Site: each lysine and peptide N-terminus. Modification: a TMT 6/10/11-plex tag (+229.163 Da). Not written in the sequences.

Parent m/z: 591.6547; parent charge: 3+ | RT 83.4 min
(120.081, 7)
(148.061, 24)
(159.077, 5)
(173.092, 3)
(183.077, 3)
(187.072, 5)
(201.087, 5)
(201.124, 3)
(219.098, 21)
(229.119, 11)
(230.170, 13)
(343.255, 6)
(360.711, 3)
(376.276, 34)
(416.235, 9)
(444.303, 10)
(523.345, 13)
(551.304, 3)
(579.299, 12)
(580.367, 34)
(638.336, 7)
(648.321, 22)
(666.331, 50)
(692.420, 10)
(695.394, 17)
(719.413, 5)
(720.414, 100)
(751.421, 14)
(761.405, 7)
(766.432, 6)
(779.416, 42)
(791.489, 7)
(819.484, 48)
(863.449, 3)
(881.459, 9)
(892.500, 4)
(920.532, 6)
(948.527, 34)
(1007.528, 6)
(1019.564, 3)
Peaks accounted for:
376.276 → y(1) +K
523.345 → y(2) +F
580.367 → y(3) +G
695.394 → y(4) +D
766.432 → y(5) +A
881.459 → y(6) +D
416.235 → b(2) +GE
579.299 → b(3) +Y
666.331 → b(4) +S
779.416 → b(5) +L
892.500 → b(6) +I
1007.528 → b(7) +D
863.449 → y(6)-H2O
648.321 → b(4)-H2O
761.405 → b(5)-H2O
551.304 → a(3)
638.336 → a(4)
751.421 → a(5)
159.077 → int DA-CO
187.072 → int DA
201.124 → int SL
229.119 → int ID
120.081 → Imm-F
230.170 → tag ion
Possible peptides:
1) GEYSLIDADGFK 0.99
Modifications: only the fixed ones; Elemental formula: C75[13C]8H127N15[15N]2O25; Theoretical neutral mass: 1771.9398 Da; Backbone bonds with an ion: 10 of 11; Source protein: Ccp84Ae (Ccp84Ae, O97062); Residues: 79-90; Precursor neutral mass: 1771.942 Da; Residues whose order the peaks leave open: G1-E2

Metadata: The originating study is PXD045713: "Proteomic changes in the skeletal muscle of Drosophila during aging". The sample derives from Drosophila melanogaster. Experimental condition: run type: fraction series; strain: w1118; material: thorax (skeletal muscle), male; mixed conditions: age 1 week and 8 weeks; fraction: 14. The sample was digested using trypsin. The measurements used Orbitrap Fusion as the mass spectrometer and HCD for fragmentation.